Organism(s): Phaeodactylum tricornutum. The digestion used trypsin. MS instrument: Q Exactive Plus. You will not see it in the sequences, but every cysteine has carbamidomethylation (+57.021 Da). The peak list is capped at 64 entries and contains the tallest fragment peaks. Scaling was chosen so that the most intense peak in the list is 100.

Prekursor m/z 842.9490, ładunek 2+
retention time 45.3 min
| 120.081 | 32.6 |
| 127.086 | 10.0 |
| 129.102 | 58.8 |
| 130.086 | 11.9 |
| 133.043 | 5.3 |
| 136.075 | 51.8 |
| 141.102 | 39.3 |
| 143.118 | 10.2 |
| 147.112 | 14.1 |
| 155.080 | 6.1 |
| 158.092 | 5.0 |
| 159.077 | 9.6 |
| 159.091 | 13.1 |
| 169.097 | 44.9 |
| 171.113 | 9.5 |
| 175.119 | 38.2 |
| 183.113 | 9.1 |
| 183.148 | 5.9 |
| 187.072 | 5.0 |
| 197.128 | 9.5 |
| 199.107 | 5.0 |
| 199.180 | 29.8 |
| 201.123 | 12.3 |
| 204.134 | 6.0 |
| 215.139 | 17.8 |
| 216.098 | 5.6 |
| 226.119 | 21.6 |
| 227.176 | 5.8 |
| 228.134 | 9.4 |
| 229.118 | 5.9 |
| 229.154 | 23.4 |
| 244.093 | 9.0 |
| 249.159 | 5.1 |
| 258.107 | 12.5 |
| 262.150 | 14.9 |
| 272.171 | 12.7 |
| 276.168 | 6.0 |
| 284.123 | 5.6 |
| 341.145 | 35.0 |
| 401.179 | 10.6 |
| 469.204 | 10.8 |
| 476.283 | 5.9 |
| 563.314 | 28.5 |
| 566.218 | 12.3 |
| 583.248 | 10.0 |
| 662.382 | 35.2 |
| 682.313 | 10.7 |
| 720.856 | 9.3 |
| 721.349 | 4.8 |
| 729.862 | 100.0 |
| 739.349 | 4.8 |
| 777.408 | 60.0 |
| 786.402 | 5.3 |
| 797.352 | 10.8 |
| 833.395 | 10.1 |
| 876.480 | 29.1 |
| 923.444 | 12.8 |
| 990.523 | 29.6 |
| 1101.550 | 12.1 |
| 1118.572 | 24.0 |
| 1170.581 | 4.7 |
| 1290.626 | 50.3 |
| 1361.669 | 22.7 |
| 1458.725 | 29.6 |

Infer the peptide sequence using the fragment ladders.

The 2+ precursor at m/z 842.9490 corresponds to a neutral mass of 1683.883 Da.

The y series goes from the C-terminus, and its starting value is water plus a proton (19.018):
y1 175.119: +156.101 = R
y2 262.150: +87.031 = S
y4 476.283: +214.133 = tentatively L/I + T, order unknown
y5 563.314: +87.031 = S
y6 662.382: +99.068 = V
y7 777.408: +115.026 = D
y8 876.480: +99.072 = V
y9 990.523: +114.043 = N
y10 1118.572: +128.049 = Q
y12 1290.626: +172.054 = tentatively D + G, order unknown
y13 1361.669: +71.043 = A
y14 1458.725: +97.056 = P
Subtracting the last y ion from MH+: 226.17 = maybe L/I + L/I

These singly charged ions give only part of the sequence: (226.17 Da)PA(172.054 Da)QNVDVS(214.133 Da)SR.

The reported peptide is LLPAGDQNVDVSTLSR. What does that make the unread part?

The gap of 226.17 is LL, calculated 226.168.
The gap of 172.054 is GD, calculated 172.048.
The gap of 214.133 is TL, calculated 214.132.
Whole peptide: calculated 1683.879 Da, measured 1683.883.

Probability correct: 99%
Peaks accounted for: 729.862 = y14²⁺, 777.408 = y7, 1290.626 = y12, 169.097 = int. PA, 141.102 = int. PA-CO, 175.119 = y1, 662.382 = y6, 341.145 = int. PAGD, 199.180 = a2, 1458.725 = y14, 990.523 = y9, 876.480 = y8, 563.314 = y5, 1118.572 = y10, 1361.669 = y13, 226.119 = int. PAG, 215.139 = int. TL, 262.150 = y2, 201.123 = int. LS, 1101.550 = y10-NH3, 469.204 = int. PAGDQ, 583.248 = int. PAGDQN, 197.128 = int. TL-H2O, 720.856 = y14-H2O²⁺, 183.113 = int. LS-H2O, 244.093 = int. DQ, 476.283 = y4, 227.176 = b2, 216.098 = int. DQ-CO, 786.402 = y15²⁺, 158.092 = y1-NH3, 721.349 = y14-NH3²⁺